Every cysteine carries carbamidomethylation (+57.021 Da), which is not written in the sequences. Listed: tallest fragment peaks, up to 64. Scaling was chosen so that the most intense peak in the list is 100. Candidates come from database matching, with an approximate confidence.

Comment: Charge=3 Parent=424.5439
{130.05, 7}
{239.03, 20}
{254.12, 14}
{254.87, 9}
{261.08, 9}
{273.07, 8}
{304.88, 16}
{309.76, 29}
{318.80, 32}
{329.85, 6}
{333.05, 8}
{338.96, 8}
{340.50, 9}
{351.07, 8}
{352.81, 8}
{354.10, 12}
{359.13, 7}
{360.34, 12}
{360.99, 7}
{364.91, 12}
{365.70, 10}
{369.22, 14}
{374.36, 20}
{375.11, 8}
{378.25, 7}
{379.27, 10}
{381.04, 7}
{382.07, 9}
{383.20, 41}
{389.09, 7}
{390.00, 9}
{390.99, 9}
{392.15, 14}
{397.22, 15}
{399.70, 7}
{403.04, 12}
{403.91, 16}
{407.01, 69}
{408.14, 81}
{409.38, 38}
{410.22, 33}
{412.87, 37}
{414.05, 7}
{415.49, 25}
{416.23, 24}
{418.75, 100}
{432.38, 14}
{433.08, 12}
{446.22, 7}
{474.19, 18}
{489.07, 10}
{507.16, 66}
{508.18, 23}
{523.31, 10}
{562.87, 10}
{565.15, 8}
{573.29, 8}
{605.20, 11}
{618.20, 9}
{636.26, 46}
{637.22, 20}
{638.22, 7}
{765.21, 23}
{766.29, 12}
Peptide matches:
#1 GPHWSAEVFNK 0.99
Monoisotopic mass: 1270.6095 Da; Precursor error: +0.3 ppm; Explained intensity: 44%; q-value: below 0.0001; Protein match: Type I restriction enzyme EcoKI endonuclease subunit (hsdR, P08956); Location: 950-960; Order not fixed by the main ion series: G1-S5, A6-E7, N10-K11
Annotated peaks:
130.05: y1-17
254.12: y4^2
261.08: y2
309.76: b6-18^2 or y5-18^2
318.80: y5^2 or b6^2
354.10: y6^2
383.20: b7^2
408.14: y3
418.75: prec-18^3
433.08: b8^2
507.16: y4
508.18: y4+i
565.15: b5
618.20: b6-18 or y5-18
636.26: y5 or b6
765.21: b7
766.29: b7+i

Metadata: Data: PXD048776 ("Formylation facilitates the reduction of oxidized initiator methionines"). The sample was obtained from Escherichia coli. The sample: method: C18 nanoLC, Orbitrap Fusion Lumos, positive mode, DDA CID. Protein digestion was performed with trypsin. MS2 fragmentation method: CID. Fragment tolerance: 0.5 m/z.